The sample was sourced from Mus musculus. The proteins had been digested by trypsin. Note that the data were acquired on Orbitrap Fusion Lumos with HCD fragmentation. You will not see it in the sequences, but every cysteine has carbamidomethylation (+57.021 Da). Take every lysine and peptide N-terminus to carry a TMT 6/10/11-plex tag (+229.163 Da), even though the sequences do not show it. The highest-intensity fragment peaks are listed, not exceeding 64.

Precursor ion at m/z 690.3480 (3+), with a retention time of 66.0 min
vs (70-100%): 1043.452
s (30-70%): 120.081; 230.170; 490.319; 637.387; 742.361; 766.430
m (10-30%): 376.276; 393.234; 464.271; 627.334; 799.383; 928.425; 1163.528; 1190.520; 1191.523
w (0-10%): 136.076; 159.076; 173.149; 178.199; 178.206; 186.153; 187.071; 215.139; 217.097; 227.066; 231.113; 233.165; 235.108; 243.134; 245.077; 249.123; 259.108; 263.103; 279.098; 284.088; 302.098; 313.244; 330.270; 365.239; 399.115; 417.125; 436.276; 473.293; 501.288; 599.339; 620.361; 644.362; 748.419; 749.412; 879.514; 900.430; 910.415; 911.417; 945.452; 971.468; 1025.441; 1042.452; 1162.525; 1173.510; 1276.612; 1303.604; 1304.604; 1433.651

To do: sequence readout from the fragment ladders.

The neutral mass calculated from the precursor m/z 690.3480 and charge 3+ is 2068.022 Da.

For the y series, read from the C-terminus and start from water plus a proton (19.018):
y1 376.276: +357.258 = K(+229.16)
y2 490.319: +114.043 = N
y3 637.387: +147.068 = F
y4 766.430: +129.043 = E
y5 879.514: +113.084 = L/I
MH+ minus the last y ion: 1189.52 = an unassigned stretch

b ladder from the N-terminus, baseline proton = 1.007:
b1 393.234: +392.227 = Y with the terminal +229.16
b2 464.271: +71.037 = A
b3 627.334: +163.063 = Y
b4 742.361: +115.027 = D
b5 799.383: +57.022 = G
b6 928.425: +129.042 = E
b7 1043.452: +115.027 = D
b8 1190.520: +147.068 = F
b9 1303.604: +113.084 = L/I

Assigned peptide YAYDGEDFIEFNK, theoretical mass 2068.020 Da. Caveat: nothing in these steps tells L from I.

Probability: 0.99
Matched peaks: 376.276 = y1, 490.319 = y2, 637.387 = y3, 766.430 = y4, 879.514 = y5, 393.234 = b1, 464.271 = b2, 627.334 = b3, 742.361 = b4, 799.383 = b5, 928.425 = b6, 1043.452 = b7, 1190.520 = b8, 1303.604 = b9, 473.293 = y2-NH3, 620.361 = y3-NH3, 748.419 = y4-H2O, 910.415 = b6-H2O, 1025.441 = b7-H2O, 365.239 = a1, 436.276 = a2, 599.339 = a3, 900.430 = a6, 1162.525 = a8, 159.076 = GE-CO internal, 187.071 = GE internal, 215.139 = IE-CO internal, 227.066 = ED-H2O internal, 235.108 = AY internal, 243.134 = IE internal, 245.077 = ED internal, 263.103 = DF internal, 279.098 = YD internal, 284.088 = DGE-H2O internal, 302.098 = DGE internal, 417.125 = DGED internal, 120.081 = imm F, 136.076 = imm Y, 230.170 = cleaved tag, 1304.604 = b9 isotope